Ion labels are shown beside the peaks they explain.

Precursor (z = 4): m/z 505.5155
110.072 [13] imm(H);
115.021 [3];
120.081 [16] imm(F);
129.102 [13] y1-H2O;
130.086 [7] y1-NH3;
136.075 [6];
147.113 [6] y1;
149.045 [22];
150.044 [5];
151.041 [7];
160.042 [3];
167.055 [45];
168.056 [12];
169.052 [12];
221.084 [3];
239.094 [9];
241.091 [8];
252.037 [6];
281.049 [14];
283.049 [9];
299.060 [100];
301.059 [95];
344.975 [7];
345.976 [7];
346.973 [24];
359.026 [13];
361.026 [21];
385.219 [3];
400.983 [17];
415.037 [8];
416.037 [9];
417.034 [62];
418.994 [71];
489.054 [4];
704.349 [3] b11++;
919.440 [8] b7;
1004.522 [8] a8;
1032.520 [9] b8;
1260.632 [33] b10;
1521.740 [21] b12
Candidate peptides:
- RFDRDQTIIDFNHITK | 90%
Explained intensity: 19% | Backbone bonds with an ion: 6 of 15 | Residues the ladder does not order: R1-T7, I9-D10, H13-T15

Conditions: The analysed material came from Flavobacterium johnsoniae. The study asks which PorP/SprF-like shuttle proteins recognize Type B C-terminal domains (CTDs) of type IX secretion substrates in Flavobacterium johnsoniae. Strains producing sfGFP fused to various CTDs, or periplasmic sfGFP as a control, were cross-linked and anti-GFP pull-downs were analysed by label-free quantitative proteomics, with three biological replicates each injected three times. Recorded for this sample: strain: CJ1827 (streptomycin-resistant derivative of ATCC 17061); material: cell lysate; medium: Casitone Yeast Extract (CYE); extract: anti-GFP co-immunoprecipitation after DSSO cross-linking. Digestion was done with trypsin. The mass spectrometer used for acquisition was Q Exactive Plus. Charge deconvolution was applied to those fragments whose charge was readable.